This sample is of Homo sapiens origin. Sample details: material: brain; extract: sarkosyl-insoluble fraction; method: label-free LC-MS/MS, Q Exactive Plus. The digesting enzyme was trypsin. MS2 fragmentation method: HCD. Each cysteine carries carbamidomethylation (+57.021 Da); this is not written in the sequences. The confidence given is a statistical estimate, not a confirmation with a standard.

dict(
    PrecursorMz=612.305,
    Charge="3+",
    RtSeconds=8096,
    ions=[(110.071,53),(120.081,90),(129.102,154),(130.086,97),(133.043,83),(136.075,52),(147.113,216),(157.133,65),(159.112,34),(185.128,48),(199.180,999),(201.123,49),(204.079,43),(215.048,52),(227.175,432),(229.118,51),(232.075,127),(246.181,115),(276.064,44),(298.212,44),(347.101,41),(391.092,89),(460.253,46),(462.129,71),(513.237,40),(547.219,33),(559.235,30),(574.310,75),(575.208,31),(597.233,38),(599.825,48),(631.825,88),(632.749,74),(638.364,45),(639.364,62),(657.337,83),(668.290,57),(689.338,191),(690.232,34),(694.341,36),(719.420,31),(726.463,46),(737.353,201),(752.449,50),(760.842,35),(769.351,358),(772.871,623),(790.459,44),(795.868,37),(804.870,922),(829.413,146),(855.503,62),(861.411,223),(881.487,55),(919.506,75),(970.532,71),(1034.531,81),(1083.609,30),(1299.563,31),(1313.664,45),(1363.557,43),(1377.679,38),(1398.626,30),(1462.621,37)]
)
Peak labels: y1 +K (147.113) | y2 +V (246.181) | y6 (719.420) | y7 +A (790.459) | y8 +E (919.506) | y8^2 (460.253) | y9 +D (1034.531) | y10^2 +L (574.310) | y11^2 +D (631.825) | y12 +D (1377.679) | y12^2 (689.338) | y13^2 +C (769.351) | y13^3 (513.237) | y14^2 +A (804.870) | y15^2 +L (861.411) | b2 +IL (227.175) | b3 +A (298.212) | y1-H2O (129.102) | y1-NH3 (130.086) | y7-CH4SO (726.463) | y8-CH4SO (855.503) | y9-CH4SO (970.532) | y10-CH4SO (1083.609) | y11-CH4SO^2 (599.825) | y12-CH4SO (1313.664) | y12-CH4SO^2 (657.337) | y13-CH4SO^2 (737.353) | y13-NH3^2 (760.842) | y14-CH4SO^2 (772.871) | y14-H2O^2 (795.868) | y15-CH4SO^2 (829.413) | a2 (199.180) | internal LA-CO (157.133) | internal LA (185.128) | internal DL-CO (201.123) | internal AC-CO (204.079) | internal DL (229.118) | internal AC (232.075) | internal CD (276.064) | internal ACD (347.101) | internal CDD (391.092) | internal ACDD (462.129) | immonium C(cam) (133.043)
Sequence: ILACDDLDEAARM[Oxidation]VVK
Match confidence: 0.99
Formula: C76H131N21O27S2
Calculated mass: 1833.8965 Da
Matched intensity: 87%
Bonds covered: 12 of 15
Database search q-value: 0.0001
Source protein: Succinate--CoA ligase [ADP-forming] subunit beta, mitochondrial (SUCLA2, Q9P2R7)
Residues: 427-442
Species: Homo sapiens
Observed mass: 1833.893 Da
Residues the ladder does not order: A11-V14